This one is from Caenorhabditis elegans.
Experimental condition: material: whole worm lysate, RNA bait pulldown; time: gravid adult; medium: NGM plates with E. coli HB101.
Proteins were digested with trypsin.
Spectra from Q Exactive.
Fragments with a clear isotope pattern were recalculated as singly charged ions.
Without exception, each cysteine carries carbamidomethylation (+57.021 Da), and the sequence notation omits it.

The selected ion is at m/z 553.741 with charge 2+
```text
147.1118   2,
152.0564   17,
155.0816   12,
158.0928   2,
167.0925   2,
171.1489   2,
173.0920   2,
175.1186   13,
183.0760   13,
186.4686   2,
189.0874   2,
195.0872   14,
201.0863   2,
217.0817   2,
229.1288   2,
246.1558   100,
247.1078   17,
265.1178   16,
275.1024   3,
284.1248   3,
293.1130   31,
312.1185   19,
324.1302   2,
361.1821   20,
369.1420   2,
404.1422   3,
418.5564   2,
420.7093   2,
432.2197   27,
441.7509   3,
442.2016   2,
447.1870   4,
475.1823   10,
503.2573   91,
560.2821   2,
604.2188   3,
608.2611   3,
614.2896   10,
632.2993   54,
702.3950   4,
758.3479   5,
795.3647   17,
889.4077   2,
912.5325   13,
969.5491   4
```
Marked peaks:
ion	m/z
y1	175.1186
y2	246.1558
y3	361.1821
y4	432.2197
y5	503.2573
y6	632.2993
y7	795.3647
b2	183.0760
b3	312.1185
b4	475.1823
b5	604.2188
y1-NH3	158.0928
y2-NH3	229.1288
y6-H2O	614.2896
a2	155.0816
a3	284.1248
a4	447.1870
int AE-CO	173.0920
int AE	201.0863
int EY-CO	265.1178
int EY-H2O	275.1024
int EY	293.1130
Match: [Gln->pyro-Glu]-QAEYEAADAR
How sure: 0.99
Modified residues: cyclisation to pyroglutamate on the N-terminus | Calculated monoisotopic mass: 1105.4676 Da | Intensity explained: 81% | Bonds covered: 8 of 9 | Protein match: Myosin-4 (unc-54, P02566) | Species: Caenorhabditis elegans | Neutral mass: 1105.467 Da